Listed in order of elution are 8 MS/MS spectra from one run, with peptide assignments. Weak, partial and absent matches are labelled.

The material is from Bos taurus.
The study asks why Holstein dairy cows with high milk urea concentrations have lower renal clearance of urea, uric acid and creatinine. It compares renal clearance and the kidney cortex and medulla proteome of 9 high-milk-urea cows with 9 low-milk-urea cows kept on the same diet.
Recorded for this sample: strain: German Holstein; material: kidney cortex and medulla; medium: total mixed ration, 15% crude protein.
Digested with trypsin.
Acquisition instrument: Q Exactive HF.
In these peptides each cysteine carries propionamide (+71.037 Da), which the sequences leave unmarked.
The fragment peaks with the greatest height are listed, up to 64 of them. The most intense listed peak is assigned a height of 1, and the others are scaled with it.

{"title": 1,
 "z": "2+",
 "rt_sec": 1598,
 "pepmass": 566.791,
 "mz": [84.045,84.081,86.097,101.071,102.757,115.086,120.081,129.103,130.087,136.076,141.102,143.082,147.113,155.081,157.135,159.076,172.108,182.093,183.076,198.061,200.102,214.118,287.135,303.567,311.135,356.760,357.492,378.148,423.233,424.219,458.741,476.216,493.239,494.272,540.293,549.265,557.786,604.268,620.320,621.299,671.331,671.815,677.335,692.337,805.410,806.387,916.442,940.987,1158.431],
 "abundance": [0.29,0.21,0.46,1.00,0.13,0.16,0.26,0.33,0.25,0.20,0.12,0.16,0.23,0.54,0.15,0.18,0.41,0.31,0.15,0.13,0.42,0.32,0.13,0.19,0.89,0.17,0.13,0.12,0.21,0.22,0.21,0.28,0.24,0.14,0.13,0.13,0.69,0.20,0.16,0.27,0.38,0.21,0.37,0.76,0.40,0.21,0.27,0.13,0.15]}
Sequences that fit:
#1 QAQLAQW(diox)QK (fairly high, 90%)
Formula: C49H77N15O16
Bond coverage: 5 of 8
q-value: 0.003
Protein: Cytochrome c oxidase assembly factor 3 homolog, mitochondrial (COA3, Q3T0E3)
Protein's organism: Bos taurus
Identified fragments: 84.045 immonium Q-17 | 84.081 immonium K-17 | 86.097 immonium L/I | 101.071 a1 | 129.103 y1-18 | 130.087 y1-17 | 147.113 y1 | 172.108 a2 | 182.093 b2-18 | 183.076 b2-17 | 200.102 b2 | 311.135 b3-17 | 423.233 b4-18 | 424.219 b4-17 | 476.216 y3-17 | 493.239 y3 | 494.272 b5-18 | 557.786 p-18^2 | 604.268 y4-17 | 621.299 y4 | 692.337 y5 | 916.442 y7-17

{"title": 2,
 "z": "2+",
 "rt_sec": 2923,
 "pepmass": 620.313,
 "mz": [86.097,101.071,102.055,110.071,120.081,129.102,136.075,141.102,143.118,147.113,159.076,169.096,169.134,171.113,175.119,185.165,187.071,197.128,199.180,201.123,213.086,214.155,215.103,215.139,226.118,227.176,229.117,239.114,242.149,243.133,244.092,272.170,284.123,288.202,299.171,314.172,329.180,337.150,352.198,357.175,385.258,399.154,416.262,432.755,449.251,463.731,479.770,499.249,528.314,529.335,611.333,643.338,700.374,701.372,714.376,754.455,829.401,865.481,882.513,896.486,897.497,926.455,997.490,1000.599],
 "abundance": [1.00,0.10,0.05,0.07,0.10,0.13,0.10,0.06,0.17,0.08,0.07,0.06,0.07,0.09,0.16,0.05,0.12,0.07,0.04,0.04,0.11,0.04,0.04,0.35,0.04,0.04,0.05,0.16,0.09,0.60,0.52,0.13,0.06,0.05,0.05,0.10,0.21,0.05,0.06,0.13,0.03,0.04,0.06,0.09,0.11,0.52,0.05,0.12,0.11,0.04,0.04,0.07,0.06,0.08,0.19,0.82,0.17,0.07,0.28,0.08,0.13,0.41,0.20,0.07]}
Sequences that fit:
#1 LEAPDADE(me)LPR (fairly high, 90%)
Formula: C53H86N14O20
Bond coverage: 9 of 10
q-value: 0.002
Protein: Aconitate hydratase, mitochondrial (ACO2, P20004)
Protein's organism: Bos taurus
Identified fragments: 86.097 immonium L/I | 102.055 immonium E | 141.102 int(AP-28) | 159.076 int(DA-28) | 169.096 int(AP) | 175.119 y1 | 187.071 int(DA) | 213.086 int(PD) | 215.139 a2 | 243.133 b2 | 272.170 y2 | 284.123 int(APD) | 314.172 b3 | 385.258 y3 | 463.731 y8^2 | 499.249 y9^2 | 528.314 y4 | 643.338 y5 | 714.376 y6 | 829.401 y7 | 926.455 y8 | 997.490 y9

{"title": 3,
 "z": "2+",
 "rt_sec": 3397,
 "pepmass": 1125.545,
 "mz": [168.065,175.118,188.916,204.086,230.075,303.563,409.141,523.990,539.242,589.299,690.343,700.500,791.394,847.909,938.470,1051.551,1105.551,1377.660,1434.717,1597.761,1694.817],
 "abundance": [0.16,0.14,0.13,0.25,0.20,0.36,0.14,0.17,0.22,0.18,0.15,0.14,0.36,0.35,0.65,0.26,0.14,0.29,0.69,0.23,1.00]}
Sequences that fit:
#1 IVNDNPYGN(-nh3)GTAIFTTNGATAR (very low, 30%)
Identified fragments: 175.118 y1 | 230.075 int(ND) | 539.242 b5-17 | 589.299 y6 | 690.343 y7 | 791.394 y8 | 847.909 y17^2 | 938.470 y9 | 1051.551 y10 | 1105.551 y11-17 | 1377.660 y14 | 1434.717 y15 | 1597.761 y16 | 1694.817 y17

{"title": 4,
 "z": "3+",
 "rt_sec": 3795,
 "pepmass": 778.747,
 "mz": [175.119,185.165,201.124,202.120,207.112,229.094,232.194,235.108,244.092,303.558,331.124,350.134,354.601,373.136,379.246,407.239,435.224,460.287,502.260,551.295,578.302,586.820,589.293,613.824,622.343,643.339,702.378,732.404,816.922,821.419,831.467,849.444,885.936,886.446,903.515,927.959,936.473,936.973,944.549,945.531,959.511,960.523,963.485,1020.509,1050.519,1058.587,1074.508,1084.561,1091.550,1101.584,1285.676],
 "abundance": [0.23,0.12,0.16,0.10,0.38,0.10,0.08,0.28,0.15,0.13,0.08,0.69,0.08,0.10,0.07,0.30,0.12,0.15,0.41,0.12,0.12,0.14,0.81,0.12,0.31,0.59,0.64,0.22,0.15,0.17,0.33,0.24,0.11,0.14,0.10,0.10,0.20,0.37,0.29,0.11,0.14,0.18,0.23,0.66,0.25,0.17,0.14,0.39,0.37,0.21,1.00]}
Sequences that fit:
#1 VIGHPDIVINNAAGNFISPSE(me)R (fairly high, 85%)
Formula: C103H164N30O32
Bond coverage: 14 of 21
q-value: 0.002
Protein: 2,4-dienoyl-CoA reductase [(3E)-enoyl-CoA-producing], mitochondrial (DECR1, A0A3Q1LNW7)
Protein's organism: Bos taurus
Identified fragments: 175.119 y1 | 185.165 a2 | 201.124 int(IS) | 229.094 int(NN) | 379.246 a4 | 407.239 b4 | 502.260 y4 | 578.302 b11-17^2 | 586.820 b11^2 | 589.293 y5 | 613.824 b12-17^2 | 622.343 b12^2 | 702.378 y6 | 732.404 b7 | 816.922 b16^2 | 831.467 b8 | 849.444 y7 | 944.549 b9 | 963.485 y8 | 1020.509 y9 | 1058.587 b10 | 1074.508 y10-17 | 1091.550 y10

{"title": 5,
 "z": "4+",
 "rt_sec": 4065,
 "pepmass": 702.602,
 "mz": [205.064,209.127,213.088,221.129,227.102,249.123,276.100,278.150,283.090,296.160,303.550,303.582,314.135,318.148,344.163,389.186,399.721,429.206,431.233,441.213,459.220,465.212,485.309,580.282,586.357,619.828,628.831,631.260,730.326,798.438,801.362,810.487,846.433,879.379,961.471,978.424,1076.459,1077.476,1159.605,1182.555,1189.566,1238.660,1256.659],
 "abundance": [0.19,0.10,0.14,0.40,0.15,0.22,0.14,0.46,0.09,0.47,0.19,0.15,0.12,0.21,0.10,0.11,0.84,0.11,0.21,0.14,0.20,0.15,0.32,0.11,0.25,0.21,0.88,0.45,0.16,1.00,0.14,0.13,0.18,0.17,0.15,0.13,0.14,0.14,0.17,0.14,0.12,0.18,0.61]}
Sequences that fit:
#1 FTPETTSDVAAGM(ox)LIPPTYPDTPIQK with an M+1 precursor (fairly high, 90%)
Formula: C126H196N28O42S
Bond coverage: 7 of 25
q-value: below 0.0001
Protein: D-aspartate oxidase (DDO, P31228)
Protein's organism: Bos taurus
Identified fragments: 205.064 int(GM(ox)) | 213.088 int(PD) | 221.129 a2 | 227.102 int(PE) | 249.123 b2 | 276.100 int(AGM(ox)) | 278.150 int(PPT-18) | 296.160 int(PPT) | 314.135 int(PDT) | 318.148 int(GM(ox)L) | 389.186 int(AGM(ox)L) | 399.721 y7^2 | 431.233 int(GM(ox)LI) | 485.309 y4 | 586.357 y5 | 619.828 y11-18^2 | 628.831 y11^2 | 631.260 int(PETTSD) | 798.438 y7 | 879.379 b8 | 1159.605 y10 | 1238.660 y11-18 | 1256.659 y11

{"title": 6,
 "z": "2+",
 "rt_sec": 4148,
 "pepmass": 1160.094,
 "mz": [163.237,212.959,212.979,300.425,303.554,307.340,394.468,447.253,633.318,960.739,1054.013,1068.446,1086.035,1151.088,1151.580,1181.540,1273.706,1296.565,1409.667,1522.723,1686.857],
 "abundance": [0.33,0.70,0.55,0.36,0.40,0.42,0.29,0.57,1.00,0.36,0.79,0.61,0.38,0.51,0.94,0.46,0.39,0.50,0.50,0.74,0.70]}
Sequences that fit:
#1 LVGQGATAVLLDLPNSDGETQAK and a sodium ion in place of a proton (+21.982 Da), position not fixed by the fragments (low, 40%)
Identified fragments: 447.253 y4 | 633.318 y6 | 1054.013 y21^2 | 1068.446 y10 | 1151.088 p-18^2 | 1151.580 p-17^2 | 1181.540 y11 | 1296.565 y12 | 1409.667 y13 | 1522.723 y14 | 1686.857 b17

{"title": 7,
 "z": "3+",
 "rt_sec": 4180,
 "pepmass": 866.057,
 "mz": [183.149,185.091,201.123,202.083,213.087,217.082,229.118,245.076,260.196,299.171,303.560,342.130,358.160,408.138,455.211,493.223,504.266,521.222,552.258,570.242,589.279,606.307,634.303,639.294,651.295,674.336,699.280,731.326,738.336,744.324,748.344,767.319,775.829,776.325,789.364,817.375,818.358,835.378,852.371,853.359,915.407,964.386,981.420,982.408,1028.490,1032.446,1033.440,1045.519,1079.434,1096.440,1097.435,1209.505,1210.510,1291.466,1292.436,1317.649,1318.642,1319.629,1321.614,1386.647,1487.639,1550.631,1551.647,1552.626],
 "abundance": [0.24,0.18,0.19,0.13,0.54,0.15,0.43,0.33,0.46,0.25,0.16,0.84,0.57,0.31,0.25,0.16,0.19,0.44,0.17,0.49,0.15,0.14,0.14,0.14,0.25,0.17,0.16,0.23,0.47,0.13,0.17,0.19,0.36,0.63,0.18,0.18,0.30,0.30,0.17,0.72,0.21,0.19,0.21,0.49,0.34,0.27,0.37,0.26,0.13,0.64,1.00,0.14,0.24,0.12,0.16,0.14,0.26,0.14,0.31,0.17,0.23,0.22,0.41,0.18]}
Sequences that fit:
#1 LDEYLNSPLPDEIDEN(deam)SM(ox)EDIK (high, 98%)
Formula: C110H170N24O46S
Bond coverage: 15 of 21
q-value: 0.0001
Protein: Chloride intracellular channel protein 4 (CLIC4, Q9XSA7)
Protein's organism: Bos taurus
Identified fragments: 185.091 int(SP) | 201.123 a2 | 202.083 int(NS) | 213.087 int(PD) | 217.082 int(DE-28) | 229.118 b2 | 245.076 int(DE) | 260.196 y2 | 342.130 int(PDE) | 358.160 b3 | 408.138 int(DEY) | 455.211 int(LPDE) | 504.266 y4 | 521.222 b4 | 570.242 int(PDEID) | 634.303 b5 | 651.295 y5 | 674.336 y6-64 | 699.280 int(PDEIDE) | 731.326 b6-17 | 738.336 y6 | 744.324 y13-64^2 | 748.344 b6 | 767.319 y13-18^2 | 776.325 y13^2 | 789.364 y7-64 | 817.375 b7-18 | 818.358 b7-17 | 835.378 b7 | 853.359 y7 | 915.407 b8-17 | 964.386 y8-18 | 982.408 y8 | 1028.490 b9-17 | 1045.519 b9 | 1079.434 y9-18 | 1097.435 y9 | 1210.510 y10 | 1386.647 b12 | 1487.639 y13-64 | 1551.647 y13

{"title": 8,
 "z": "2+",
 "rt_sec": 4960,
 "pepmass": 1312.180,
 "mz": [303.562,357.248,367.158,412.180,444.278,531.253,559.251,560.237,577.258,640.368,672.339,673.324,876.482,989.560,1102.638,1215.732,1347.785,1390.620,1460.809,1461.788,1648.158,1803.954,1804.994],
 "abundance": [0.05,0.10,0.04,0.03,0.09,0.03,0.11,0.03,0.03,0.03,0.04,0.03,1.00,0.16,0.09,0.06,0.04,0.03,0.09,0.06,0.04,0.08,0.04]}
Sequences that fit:
#1 ESVNFLESQQNMLLIPTSFSPLK with an M+1 precursor (fairly high, 90%)
Formula: C118H188N28O37S
Bond coverage: 9 of 22
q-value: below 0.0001
Protein: Nipsnap homolog 3A (NIPSNAP3A, G3X6L8)
Protein's organism: Bos taurus
Identified fragments: 357.248 y3 | 412.180 b4-18 | 444.278 y4 | 559.251 b5-18 | 560.237 b5-17 | 577.258 b5 | 876.482 y8 | 989.560 y9 | 1102.638 y10 | 1215.732 y11 | 1460.809 y13 | 1803.954 y16